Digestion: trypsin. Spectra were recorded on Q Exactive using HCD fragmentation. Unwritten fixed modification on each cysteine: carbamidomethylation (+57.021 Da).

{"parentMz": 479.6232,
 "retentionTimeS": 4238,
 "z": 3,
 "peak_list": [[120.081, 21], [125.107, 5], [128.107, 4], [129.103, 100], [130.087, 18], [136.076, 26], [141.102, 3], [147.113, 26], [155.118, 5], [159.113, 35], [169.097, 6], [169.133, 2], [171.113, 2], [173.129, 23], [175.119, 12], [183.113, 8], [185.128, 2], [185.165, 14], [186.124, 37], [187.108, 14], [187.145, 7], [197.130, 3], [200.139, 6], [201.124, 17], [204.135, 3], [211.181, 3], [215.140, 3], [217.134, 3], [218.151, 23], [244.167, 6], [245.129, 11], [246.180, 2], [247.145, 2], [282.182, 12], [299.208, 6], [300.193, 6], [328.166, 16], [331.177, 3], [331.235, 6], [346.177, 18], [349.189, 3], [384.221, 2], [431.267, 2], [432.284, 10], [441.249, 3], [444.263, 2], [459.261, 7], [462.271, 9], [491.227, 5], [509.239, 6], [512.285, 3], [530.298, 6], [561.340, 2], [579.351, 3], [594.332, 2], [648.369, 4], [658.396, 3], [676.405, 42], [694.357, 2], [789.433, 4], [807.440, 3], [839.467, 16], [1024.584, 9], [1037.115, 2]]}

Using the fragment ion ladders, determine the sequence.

With m/z 479.6232 and charge 3+, the precursor has a neutral mass of 1435.848 Da.

Beginning at water plus a proton (19.018), read the y ions from the C-terminus:
y1 147.113: +128.095 = K
y2 218.151: +71.038 = A
y3 331.235: +113.084 = L/I
y4 432.284: +101.049 = T
y5 579.351: +147.067 = F
y6 676.405: +97.054 = P
y7 839.467: +163.062 = Y
y9 1024.584: +185.117 = possibly G + K
Subtract the last y ion from the whole peptide (MH+): 412.27 = residues not identified by this step

b ladder, starting at 1.007 for a proton, read from the N-terminus:
b2 201.124: +200.117 = possibly L/I + S, or T + V
b3 300.193: +99.069 = V

Given the precursor mass, the b ion at 300.193 and the y ion at 1024.584 break bonds that are 113.09 apart: L/I

Reading, N- to C-terminus: (200.117 Da)VL(185.117 Da)YPFTLAK (unresolved stretches are given as masses). Leu and Ile weigh the same, so both are written L.

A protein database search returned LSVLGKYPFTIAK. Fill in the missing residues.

The gap of 200.117 is LS, calculated 200.116.
The gap of 185.117 is GK, calculated 185.116.
Its calculated mass is 1435.844 Da, and the precursor gives 1435.848.

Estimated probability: 0.99
What each peak is:
129.103,y1-H2O
676.405,y6
186.124,internal GK
159.113,internal SV-CO
136.076,immonium Y
147.113,y1
218.151,y2
173.129,a2
120.081,immonium F
346.177,internal PFT
130.087,y1-NH3
201.124,b2
328.166,internal PFT-H2O
839.467,y7
187.108,internal SV
282.182,b3-H2O
245.129,internal PF
432.284,y4
462.271,internal LGKY
1024.584,y9
183.113,b2-H2O
187.145,internal TI-CO
459.261,internal PFTI
169.097,internal SV-H2O
299.208,internal LGK
300.193,b3
530.298,internal PFTIA
509.239,internal YPFT
200.139,y2-H2O
331.235,y3
579.351,y5
217.134,internal PF-CO
349.189,internal GKY
215.140,internal TI
658.396,y6-H2O
197.130,internal TI-H2O
561.340,y5-H2O
171.113,internal LG
185.128,internal IA